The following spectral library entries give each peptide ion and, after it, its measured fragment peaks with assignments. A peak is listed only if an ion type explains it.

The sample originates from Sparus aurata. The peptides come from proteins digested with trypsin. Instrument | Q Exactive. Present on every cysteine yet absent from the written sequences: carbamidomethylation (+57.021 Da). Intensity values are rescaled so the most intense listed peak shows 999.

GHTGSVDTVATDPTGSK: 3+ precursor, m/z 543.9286
129.10 262 y1-H2O
130.09 62 y1-NH3
145.10 49 int AT-CO
147.11 140 y1
155.08 61 int AT-H2O
159.08 44 int TG
167.09 46 a2
173.09 53 int AT
173.13 144 int TV-CO
189.09 41 int DT-CO
195.09 205 b2
199.07 98 int DT-H2O
199.11 48 int PT
201.12 390 int TV
217.08 59 int DT
234.14 65 y2
291.17 155 y3
296.14 90 b3
343.16 65 int PTGS
369.16 69 b8-H2O^2
378.17 49 b8^2
392.21 117 y4
422.18 47 b5-H2O
440.19 44 b5
471.26 140 y5-H2O
489.27 999 y5
511.26 45 a6
521.25 120 b6-H2O
539.26 161 b6
604.29 176 y6
636.28 88 b7-H2O
654.29 227 b7
705.34 328 y7
727.34 44 a8
737.32 441 b8-H2O
755.33 290 b8
758.37 123 y8-H2O
776.38 616 y8
836.39 57 b9-H2O
854.40 44 b9
875.44 67 y9
Reliability: firm

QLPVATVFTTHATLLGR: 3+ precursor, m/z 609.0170
175.12 242 y1
214.15 341 a2
224.14 67 b2-H2O
242.15 198 b2
268.16 104 int PVA
369.21 59 int PVAT
558.81 63 y10^2
559.35 75 y5
630.39 106 y6
675.36 848 b13-H2O^2
694.38 143 y13^2
767.45 61 y7
788.44 999 b15-H2O^2
868.49 107 y8
969.54 122 y9
1116.61 209 y10
Reliability: firm

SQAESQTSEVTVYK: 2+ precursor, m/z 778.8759
129.10 163 y1-H2O
130.09 34 y1-NH3
136.07 64 immonium Y
147.11 122 y1
173.09 56 int AE-CO
188.10 35 a2
198.09 41 b2-H2O
199.07 153 b2-NH3
201.09 82 int AE
212.10 46 int QT-H2O
216.10 999 b2
217.08 29 int ES
230.11 46 int QT
269.12 39 b3-H2O
270.11 85 b3-NH3
287.13 362 b3
310.17 244 y2
317.14 33 int SQT
398.16 52 b4-H2O
399.15 31 b4-NH3
409.24 88 y3
416.17 103 b4
510.29 210 y4
562.28 32 y10-H2O^2
609.36 81 y5
738.40 51 y6
825.43 159 y7
908.47 29 y8-H2O
926.48 256 y8
1037.51 58 y9-NH3
1054.53 116 y9
1141.57 291 y10
1252.59 33 y11-H2O
1270.61 176 y11
1323.63 34 y12-H2O
1324.63 37 y12-H2O 13C
1341.65 280 y12
Reliability: firm